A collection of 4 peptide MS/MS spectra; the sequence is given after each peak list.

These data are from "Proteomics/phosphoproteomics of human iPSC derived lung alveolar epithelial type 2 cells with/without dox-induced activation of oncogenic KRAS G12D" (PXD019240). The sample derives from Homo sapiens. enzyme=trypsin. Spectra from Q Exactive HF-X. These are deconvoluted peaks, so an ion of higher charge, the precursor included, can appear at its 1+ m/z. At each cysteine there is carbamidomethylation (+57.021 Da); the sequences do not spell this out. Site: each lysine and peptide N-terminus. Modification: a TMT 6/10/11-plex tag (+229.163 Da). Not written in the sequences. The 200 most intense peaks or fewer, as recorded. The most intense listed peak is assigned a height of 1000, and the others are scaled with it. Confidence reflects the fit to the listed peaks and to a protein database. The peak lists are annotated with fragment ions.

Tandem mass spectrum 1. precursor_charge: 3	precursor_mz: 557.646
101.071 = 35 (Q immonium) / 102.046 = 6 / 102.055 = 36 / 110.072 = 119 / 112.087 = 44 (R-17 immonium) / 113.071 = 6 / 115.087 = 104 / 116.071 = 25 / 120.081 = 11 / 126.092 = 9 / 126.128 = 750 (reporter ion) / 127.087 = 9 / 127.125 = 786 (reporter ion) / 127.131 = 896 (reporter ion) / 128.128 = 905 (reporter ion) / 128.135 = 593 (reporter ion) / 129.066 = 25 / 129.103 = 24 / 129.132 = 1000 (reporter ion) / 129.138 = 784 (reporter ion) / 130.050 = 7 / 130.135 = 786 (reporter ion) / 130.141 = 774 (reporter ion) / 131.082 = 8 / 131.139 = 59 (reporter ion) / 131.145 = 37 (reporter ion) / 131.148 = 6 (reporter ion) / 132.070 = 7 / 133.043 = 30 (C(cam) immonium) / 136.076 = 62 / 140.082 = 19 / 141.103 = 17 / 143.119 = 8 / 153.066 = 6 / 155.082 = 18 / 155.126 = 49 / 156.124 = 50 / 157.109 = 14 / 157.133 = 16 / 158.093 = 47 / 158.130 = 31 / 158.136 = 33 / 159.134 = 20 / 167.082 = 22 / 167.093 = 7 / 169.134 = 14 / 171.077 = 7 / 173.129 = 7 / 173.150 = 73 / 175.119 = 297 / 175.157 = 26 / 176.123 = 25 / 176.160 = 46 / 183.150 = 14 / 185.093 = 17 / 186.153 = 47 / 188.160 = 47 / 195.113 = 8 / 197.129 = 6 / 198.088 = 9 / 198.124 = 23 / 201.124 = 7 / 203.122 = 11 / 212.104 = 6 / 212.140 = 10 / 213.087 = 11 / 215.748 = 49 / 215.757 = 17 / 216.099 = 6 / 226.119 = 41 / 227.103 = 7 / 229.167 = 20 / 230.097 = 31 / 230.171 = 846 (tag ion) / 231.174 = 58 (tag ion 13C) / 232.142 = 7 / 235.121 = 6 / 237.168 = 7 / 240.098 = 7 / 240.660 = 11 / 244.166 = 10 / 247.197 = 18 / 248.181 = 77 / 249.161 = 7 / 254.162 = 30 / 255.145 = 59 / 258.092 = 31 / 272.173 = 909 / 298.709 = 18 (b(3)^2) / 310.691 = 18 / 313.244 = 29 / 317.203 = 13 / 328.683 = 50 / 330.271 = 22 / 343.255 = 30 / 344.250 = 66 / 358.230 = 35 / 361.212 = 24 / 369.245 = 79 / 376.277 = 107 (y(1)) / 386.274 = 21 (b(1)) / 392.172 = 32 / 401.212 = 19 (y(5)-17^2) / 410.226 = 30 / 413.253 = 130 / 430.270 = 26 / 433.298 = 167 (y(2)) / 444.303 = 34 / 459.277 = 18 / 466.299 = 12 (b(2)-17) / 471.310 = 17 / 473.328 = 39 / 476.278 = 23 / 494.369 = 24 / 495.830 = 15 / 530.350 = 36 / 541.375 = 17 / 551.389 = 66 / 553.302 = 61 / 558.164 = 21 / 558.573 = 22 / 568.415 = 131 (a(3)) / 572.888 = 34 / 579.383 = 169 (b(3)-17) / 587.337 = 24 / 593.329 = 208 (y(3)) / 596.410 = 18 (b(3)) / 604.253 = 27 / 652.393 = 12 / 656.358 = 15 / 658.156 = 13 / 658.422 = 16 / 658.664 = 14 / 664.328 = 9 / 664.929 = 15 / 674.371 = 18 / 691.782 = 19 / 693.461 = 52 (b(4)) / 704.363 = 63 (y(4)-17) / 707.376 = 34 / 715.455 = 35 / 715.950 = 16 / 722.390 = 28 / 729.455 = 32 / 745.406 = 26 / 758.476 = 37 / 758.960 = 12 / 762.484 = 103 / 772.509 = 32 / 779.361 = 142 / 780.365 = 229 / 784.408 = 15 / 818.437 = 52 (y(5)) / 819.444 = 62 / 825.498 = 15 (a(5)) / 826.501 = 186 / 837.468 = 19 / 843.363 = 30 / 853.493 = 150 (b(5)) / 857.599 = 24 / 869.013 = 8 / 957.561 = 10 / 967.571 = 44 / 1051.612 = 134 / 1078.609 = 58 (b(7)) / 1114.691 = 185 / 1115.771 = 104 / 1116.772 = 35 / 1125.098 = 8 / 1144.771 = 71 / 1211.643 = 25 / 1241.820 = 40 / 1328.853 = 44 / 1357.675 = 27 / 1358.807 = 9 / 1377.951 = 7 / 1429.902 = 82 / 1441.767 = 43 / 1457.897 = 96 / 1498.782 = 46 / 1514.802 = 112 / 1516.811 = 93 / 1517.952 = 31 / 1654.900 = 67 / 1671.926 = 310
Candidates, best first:
1) RPLPCPQCGK [probable, 90%]
Chemical formula: C66[13C]8H125N19[15N]2O18S2
From protein: Zinc finger and BTB domain-containing protein 4 (ZBTB4, Q9P1Z0)
Neutral mass: 1669.916 Da

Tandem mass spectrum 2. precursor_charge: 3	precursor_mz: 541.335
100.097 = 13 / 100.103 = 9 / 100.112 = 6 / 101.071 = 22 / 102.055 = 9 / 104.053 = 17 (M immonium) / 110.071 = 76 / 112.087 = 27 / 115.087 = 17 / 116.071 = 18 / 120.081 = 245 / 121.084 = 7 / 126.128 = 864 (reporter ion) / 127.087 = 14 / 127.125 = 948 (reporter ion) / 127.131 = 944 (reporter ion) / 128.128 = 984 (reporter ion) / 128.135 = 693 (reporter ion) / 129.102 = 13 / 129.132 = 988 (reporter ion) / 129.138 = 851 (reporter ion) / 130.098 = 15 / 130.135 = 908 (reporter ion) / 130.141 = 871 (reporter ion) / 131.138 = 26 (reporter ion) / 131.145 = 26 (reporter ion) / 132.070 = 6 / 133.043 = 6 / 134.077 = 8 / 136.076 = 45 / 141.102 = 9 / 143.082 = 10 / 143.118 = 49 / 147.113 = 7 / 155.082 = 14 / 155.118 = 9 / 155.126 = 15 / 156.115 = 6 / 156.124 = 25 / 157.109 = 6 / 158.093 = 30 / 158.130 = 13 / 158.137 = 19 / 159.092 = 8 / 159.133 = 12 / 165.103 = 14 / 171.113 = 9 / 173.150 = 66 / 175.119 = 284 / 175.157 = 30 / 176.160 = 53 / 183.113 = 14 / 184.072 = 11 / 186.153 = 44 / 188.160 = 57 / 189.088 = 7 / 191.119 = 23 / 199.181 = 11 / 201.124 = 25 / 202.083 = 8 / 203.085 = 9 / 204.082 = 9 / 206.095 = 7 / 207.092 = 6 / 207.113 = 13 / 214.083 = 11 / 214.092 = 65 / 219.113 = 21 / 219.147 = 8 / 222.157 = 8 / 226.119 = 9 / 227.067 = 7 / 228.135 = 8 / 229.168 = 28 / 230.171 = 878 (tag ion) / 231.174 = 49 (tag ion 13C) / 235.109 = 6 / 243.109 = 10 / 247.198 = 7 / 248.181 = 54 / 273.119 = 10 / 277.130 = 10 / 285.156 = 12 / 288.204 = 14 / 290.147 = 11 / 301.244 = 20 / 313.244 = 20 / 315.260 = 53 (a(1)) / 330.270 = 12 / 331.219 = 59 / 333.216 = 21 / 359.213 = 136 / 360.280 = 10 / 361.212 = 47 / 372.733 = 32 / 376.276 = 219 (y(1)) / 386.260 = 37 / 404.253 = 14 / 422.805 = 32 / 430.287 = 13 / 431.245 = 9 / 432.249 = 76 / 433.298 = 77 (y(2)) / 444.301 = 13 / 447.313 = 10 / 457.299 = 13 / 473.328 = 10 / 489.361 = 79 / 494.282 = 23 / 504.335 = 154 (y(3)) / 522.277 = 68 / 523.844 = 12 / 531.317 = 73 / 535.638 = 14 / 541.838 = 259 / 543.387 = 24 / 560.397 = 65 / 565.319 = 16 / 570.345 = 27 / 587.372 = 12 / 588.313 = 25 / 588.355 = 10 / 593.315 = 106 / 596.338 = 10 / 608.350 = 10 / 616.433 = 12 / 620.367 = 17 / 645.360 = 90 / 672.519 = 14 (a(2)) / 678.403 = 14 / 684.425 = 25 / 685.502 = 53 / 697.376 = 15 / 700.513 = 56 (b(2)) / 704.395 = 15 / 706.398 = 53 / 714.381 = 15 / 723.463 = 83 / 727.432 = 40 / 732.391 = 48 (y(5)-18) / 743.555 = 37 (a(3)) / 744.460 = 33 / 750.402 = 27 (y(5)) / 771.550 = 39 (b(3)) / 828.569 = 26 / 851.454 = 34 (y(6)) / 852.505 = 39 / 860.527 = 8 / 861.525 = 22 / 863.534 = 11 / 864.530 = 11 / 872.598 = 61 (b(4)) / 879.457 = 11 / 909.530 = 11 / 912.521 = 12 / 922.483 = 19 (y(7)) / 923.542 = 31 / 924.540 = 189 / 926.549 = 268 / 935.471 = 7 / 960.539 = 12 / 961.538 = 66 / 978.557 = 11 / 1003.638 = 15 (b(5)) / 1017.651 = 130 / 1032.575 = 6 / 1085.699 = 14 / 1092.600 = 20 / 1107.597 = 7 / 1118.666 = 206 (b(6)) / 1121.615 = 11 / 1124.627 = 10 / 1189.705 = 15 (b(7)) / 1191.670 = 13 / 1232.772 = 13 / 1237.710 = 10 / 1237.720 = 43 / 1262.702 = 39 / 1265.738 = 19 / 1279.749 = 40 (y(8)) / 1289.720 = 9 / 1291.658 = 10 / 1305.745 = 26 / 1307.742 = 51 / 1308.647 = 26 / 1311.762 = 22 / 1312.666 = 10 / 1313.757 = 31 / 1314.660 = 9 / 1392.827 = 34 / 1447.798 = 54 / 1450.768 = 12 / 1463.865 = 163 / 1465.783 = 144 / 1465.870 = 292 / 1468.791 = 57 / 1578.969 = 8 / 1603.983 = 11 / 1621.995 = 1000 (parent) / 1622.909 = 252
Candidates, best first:
1) LKATMDAGK [probable, 90%]
Chemical formula: C63[13C]12H131N14[15N]3O19S
From protein: Adenylate kinase 2, mitochondrial (AK2, P54819)
Neutral mass: 1620.983 Da

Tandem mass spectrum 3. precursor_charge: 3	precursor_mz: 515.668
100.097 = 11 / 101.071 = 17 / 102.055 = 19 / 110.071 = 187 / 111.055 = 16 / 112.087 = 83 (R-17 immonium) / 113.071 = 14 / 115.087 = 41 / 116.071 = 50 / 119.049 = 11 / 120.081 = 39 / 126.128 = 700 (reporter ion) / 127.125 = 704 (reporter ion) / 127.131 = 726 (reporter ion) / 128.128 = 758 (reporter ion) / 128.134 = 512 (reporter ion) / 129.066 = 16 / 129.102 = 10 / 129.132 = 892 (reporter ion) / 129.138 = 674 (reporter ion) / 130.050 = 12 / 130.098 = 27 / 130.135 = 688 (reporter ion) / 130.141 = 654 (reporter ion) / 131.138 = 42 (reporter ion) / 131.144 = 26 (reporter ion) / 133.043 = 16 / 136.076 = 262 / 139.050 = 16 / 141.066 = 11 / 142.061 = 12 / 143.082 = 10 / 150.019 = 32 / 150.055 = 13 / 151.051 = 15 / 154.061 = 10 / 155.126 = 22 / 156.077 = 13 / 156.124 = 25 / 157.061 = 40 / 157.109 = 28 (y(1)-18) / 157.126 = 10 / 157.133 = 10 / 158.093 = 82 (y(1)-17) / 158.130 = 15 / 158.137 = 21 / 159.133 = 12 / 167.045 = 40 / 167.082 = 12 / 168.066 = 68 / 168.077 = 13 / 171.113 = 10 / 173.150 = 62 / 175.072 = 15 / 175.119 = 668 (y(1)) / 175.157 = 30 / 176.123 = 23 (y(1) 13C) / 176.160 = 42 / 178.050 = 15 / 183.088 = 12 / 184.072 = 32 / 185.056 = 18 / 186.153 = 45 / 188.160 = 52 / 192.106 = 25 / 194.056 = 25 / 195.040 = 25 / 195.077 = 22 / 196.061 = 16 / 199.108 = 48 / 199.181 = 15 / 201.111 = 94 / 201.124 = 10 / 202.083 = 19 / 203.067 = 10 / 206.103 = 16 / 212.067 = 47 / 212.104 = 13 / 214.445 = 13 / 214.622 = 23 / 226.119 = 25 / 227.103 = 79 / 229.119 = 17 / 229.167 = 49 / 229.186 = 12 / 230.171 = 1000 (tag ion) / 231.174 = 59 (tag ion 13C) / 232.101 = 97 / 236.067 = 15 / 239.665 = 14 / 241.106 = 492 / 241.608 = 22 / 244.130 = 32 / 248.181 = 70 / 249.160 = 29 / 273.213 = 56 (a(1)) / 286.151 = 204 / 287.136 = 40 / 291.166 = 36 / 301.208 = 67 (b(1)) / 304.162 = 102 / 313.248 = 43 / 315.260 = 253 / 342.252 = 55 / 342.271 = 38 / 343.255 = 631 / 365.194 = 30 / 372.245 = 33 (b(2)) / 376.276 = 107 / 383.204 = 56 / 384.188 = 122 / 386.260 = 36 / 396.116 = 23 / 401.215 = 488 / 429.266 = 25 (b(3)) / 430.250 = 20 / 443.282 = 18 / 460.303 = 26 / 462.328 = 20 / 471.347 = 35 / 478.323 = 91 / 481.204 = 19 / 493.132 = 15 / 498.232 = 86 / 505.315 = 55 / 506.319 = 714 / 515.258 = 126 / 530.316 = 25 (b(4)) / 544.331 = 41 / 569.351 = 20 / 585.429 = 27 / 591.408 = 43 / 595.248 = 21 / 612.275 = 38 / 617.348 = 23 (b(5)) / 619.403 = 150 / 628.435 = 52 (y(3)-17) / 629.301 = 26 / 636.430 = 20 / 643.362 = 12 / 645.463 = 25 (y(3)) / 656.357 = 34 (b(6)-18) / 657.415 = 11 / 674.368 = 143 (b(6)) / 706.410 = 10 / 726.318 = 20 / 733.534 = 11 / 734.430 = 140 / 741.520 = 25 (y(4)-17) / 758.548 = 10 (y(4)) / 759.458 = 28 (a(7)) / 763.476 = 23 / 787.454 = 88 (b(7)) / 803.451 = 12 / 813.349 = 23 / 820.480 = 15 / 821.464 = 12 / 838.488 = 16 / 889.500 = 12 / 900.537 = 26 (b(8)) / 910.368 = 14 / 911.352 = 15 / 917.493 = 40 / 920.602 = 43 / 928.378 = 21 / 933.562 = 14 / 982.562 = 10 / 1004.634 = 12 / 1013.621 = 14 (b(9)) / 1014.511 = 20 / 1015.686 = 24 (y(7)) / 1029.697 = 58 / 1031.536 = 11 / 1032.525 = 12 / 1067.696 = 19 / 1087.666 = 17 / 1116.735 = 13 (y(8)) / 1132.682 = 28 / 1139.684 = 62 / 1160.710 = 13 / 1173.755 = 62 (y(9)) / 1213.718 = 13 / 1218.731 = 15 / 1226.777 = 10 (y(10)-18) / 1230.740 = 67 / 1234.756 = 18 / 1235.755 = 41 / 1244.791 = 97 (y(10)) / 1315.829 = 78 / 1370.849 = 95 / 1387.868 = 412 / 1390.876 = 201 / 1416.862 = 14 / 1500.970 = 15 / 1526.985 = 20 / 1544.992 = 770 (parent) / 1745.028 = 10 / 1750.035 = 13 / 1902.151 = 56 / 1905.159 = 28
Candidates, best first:
1) AAGTSGLILKR [probable, 90%]
Chemical formula: C63[13C]8H127N17[15N]2O18
From protein: Inositol-trisphosphate 3-kinase A (ITPKA, P23677)
Neutral mass: 1543.982 Da

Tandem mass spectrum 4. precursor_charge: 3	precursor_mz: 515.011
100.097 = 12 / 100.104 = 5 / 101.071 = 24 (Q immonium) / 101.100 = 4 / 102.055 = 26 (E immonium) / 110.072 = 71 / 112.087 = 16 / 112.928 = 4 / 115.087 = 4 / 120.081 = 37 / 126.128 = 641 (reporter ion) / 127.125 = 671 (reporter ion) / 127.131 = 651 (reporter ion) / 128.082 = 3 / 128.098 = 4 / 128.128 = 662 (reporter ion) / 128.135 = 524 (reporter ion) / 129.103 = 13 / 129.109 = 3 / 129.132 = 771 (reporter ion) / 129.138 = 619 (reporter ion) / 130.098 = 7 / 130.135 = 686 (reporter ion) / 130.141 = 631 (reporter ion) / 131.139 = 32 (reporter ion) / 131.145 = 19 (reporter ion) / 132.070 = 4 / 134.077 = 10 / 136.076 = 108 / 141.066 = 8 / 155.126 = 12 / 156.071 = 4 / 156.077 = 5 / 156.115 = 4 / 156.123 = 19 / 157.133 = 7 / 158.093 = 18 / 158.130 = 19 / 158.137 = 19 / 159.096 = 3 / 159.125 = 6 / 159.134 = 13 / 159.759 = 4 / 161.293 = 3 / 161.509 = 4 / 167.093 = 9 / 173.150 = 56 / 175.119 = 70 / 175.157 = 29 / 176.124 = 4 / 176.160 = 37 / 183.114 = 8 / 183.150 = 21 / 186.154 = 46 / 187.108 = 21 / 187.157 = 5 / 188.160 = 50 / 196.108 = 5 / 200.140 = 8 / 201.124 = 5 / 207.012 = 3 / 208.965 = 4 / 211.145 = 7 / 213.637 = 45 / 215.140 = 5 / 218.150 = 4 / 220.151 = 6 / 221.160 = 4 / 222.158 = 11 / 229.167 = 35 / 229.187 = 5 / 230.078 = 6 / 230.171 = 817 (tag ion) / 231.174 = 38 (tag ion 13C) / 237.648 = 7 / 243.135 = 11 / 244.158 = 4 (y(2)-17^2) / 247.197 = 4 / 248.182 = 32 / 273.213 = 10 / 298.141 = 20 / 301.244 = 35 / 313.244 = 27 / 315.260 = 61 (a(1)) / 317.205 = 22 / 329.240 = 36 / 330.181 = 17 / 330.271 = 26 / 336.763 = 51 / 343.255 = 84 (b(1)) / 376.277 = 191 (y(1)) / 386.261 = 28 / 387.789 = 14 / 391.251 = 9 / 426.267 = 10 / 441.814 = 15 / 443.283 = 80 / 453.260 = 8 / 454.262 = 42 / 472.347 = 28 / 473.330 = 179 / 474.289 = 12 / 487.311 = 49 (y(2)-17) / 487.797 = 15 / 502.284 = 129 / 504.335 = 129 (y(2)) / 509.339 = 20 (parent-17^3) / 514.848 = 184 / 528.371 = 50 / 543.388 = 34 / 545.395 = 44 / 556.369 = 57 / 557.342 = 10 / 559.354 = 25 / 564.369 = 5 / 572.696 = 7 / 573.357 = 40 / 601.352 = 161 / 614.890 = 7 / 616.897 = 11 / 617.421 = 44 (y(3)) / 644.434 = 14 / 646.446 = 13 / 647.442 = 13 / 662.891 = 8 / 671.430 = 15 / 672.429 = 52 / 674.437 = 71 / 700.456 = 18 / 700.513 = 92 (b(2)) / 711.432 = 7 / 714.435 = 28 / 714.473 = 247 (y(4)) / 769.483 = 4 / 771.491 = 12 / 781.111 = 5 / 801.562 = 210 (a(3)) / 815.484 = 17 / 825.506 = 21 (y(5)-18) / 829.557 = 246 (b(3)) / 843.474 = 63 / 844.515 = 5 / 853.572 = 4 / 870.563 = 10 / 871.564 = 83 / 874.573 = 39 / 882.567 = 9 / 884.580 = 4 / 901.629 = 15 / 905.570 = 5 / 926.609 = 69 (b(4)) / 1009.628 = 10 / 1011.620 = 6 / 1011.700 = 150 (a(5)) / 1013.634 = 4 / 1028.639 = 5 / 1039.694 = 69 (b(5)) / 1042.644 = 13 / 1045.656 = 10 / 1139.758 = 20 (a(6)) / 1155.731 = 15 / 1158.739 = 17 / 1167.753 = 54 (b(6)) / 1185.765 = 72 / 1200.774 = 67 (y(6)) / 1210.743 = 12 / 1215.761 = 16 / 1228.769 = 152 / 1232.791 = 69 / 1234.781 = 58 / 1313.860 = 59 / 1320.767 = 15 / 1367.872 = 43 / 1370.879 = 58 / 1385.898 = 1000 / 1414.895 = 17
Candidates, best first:
1) LKEPLQK [secure, 99%]
Chemical formula: C63[13C]12H130N13[15N]3O17
From protein: Ubinuclein-1 (UBN1, Q9NPG3)
Neutral mass: 1542.011 Da